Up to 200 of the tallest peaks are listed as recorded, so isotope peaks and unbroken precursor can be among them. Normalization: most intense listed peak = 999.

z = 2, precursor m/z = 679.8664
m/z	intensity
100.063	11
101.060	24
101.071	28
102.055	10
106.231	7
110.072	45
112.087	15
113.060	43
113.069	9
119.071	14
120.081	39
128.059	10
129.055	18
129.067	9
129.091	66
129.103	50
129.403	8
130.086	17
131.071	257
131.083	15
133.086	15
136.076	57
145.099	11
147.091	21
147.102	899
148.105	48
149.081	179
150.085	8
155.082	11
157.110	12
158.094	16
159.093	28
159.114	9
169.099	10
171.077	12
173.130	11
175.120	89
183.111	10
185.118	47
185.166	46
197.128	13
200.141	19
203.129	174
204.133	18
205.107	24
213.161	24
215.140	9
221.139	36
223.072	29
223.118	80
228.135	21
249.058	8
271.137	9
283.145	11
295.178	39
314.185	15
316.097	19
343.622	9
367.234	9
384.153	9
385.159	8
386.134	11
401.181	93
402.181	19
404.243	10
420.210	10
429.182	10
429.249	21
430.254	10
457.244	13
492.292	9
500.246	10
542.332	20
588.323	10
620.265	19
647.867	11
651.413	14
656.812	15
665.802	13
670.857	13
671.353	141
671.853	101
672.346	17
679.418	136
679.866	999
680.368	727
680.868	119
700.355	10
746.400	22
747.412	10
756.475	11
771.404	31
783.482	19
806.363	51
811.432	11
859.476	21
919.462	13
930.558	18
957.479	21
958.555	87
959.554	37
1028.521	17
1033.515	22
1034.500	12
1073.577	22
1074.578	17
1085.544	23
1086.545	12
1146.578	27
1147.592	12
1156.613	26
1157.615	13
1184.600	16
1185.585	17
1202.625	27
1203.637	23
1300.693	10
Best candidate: REDVLSAWAGVR 0.99
Chemical formula: C59H95N19O18; Precursor mass error: +5.9 ppm; Explained intensity: 48%; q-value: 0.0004; Protein: Glycerol-3-phosphate dehydrogenase, mitochondrial (GUT2, P32191); Residues: 408-419; Order not shown by the fragments: none
Fragment ions: 679.866 (prec^2), 680.368 (prec^2 M+1), 671.353 (prec-17^2), 680.868 (prec^2 M+2), 671.853 (prec-17^2 M+1), 401.181 (b(3)), 175.120 (y(1)), 958.555 (y(9)), 959.554 (y(9) M+1), 771.404 (b(7)), 159.093 (imm W), 1202.625 (y(11)), 1156.613 (a(11)), 1203.637 (y(11) M+1), 1085.544 (b(10)), 746.400 (y(7)), 1073.577 (y(10)), 228.135 (int. AGV), 859.476 (y(8)), 957.479 (b(8)), 402.181 (b(3) M+1), 1074.578 (y(10) M+1), 1185.585 (y(11)-17), 1028.521 (b(9)), 1184.600 (b(11)), 158.094 (y(1)-17), 112.087 (imm R-17), 314.185 (y(3)-17), 670.857 (prec-18^2), 1157.615 (a(11) M+1), 1086.545 (b(10) M+1), 157.110 (y(1)-18), 102.055 (imm E), 700.355 (b(6)), 588.323 (y(5)), 500.246 (b(4)), 384.153 (b(3)-17)

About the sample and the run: This sample is of Saccharomyces cerevisiae origin. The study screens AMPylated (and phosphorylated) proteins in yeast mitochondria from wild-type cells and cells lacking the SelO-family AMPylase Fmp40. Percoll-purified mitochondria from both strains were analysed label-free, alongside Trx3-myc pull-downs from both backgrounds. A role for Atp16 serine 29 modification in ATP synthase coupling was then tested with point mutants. Digestion enzyme: trypsin. Fragmentation used: HCD.